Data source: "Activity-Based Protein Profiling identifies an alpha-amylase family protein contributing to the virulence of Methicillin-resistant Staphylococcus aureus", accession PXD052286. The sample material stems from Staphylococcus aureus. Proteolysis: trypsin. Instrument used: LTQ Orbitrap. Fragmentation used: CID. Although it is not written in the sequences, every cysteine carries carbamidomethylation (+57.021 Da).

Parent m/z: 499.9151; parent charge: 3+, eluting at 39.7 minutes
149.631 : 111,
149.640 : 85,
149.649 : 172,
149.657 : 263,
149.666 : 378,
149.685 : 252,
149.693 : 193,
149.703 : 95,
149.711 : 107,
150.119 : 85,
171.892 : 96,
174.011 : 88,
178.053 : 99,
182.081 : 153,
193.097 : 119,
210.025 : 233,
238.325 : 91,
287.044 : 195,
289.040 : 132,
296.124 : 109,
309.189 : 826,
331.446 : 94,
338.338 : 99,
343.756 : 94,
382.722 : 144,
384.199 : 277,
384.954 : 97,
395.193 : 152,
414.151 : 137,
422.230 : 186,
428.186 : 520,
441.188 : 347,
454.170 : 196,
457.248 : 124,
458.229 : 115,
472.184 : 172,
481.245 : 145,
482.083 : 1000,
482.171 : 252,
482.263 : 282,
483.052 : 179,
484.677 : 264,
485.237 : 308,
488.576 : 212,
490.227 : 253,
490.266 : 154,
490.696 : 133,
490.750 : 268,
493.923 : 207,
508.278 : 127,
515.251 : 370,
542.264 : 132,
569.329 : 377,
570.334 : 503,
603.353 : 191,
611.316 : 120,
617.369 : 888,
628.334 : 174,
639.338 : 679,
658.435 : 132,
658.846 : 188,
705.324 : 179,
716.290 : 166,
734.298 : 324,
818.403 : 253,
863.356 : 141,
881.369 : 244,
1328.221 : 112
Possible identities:
1) EFAEEAGFPLM(ox)IK (90%)
Modified residues: oxidation on M11; Theoretical neutral mass: 1496.7221 Da; Precursor error: +0.9 ppm; Cleavages seen: 4 of 12; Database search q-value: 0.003; Neutral mass: 1496.723 Da; Order not shown by the fragments: E1-F2, E4-G7, P9-K13
Peak assignments: 617.37 y5, 309.19 y5++, 382.72 y6++, 384.20 y10+++, 611.32 y11++, 734.30 b7, 881.37 b8, 716.29 b7-H2O, 863.36 b8-H2O